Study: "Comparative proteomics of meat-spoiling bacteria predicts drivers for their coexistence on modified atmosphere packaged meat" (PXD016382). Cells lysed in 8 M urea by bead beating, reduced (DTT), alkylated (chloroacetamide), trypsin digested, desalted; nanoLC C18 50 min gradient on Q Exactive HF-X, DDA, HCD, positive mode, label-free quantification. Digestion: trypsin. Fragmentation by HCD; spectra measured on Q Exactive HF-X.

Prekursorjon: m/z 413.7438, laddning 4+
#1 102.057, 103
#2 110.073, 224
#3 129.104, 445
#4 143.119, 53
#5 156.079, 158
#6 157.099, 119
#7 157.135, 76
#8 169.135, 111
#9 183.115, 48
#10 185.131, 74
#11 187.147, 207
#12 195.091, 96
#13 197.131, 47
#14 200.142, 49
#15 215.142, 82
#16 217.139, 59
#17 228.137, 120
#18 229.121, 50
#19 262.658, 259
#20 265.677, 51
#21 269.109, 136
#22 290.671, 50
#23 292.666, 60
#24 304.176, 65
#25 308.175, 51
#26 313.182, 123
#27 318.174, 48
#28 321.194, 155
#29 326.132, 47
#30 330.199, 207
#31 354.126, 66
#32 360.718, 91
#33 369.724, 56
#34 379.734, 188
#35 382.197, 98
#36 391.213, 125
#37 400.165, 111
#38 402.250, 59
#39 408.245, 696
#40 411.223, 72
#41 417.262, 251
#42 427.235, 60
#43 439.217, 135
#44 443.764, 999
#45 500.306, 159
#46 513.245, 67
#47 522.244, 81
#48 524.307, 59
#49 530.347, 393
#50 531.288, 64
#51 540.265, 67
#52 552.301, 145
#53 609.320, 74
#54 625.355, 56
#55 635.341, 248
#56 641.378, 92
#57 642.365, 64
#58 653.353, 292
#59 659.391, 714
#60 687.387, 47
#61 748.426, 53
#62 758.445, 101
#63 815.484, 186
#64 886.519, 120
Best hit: LMHGLTLAGVELNRK (secure, 99%)
Modified residues: none
Elemental formula: C72H126N22O20S
Calculated mass: 1650.9239 Da
Matched intensity: 79%
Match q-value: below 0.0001
Species: Leuconostoc gelidum
Observed mass: 1650.946 Da
Order not shown by the fragments: L1-H3, N13-K15
Peak identities: 102.057 = immonium E; 110.073 = immonium H; 129.104 = y1-H2O; 157.099 = internal-GV; 157.135 = internal-LA-CO; 185.131 = internal-LA; 187.147 = internal-LT-CO; 195.091 = internal-HG; 197.131 = internal-LT-H2O; 200.142 = internal-LN-CO; 215.142 = internal-LT; 217.139 = a2; 228.137 = internal-LN; 229.121 = internal-VE; 265.677 = y4^2; 269.109 = internal-MH; 308.175 = internal-HGL; 318.174 = b6-H2O^2; 321.194 = y5-H2O^2; 326.132 = internal-MHG; 330.199 = y5^2; 379.734 = y6^2; 382.197 = b3; 408.245 = y7^2; 411.223 = a4; 417.262 = y3; 439.217 = b4; 443.764 = y8^2; 500.306 = y9^2; 524.307 = a5; 530.347 = y4; 552.301 = b5; 625.355 = a6; 635.341 = b6-H2O; 641.378 = y5-H2O; 642.365 = y5-NH3; 653.353 = b6; 659.391 = y5; 748.426 = b7-H2O; 815.484 = y7; 886.519 = y8